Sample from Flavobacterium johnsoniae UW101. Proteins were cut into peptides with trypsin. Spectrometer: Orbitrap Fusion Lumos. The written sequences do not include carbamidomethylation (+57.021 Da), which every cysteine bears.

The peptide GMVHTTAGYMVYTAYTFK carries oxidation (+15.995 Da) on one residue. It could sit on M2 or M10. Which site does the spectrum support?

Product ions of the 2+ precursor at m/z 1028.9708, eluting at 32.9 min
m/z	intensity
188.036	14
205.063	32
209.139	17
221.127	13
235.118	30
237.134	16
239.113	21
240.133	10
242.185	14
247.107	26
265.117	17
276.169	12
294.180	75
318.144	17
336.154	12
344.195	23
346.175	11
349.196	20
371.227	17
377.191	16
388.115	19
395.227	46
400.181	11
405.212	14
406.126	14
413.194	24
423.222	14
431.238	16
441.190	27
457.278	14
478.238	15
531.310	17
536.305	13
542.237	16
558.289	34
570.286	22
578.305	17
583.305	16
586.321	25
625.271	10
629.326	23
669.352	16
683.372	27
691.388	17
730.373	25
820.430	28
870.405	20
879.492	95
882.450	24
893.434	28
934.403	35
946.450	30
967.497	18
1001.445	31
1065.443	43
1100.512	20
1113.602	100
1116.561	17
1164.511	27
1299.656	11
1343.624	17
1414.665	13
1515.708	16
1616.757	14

The modification is on M2: GM[+15.9949]VHTTAGYMVYTAYTFK. ion(s): b2 at 205.063, b4 at 441.190 and b9 at 934.403 | fits: M2 | does not fit: M10.

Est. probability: 0.99
Assignments:
205.063  b2
240.133  b3-CH4SO
276.169  y2-H2O
294.180  y2
318.144  internal-YTA-H2O
336.154  internal-YTA
377.191  b4-CH4SO
395.227  y3
413.194  a4
441.190  b4
478.238  b5-CH4SO
542.237  b5
558.289  y4
625.271  b6-H2O
629.326  y5
730.373  y6
870.405  b9-CH4SO
893.434  y7
934.403  b9
1001.445  b10-CH4SO
1065.443  b10
1100.512  b11-CH4SO
1164.511  b11
1343.624  y11
1414.665  y12
1515.708  y13
1616.757  y14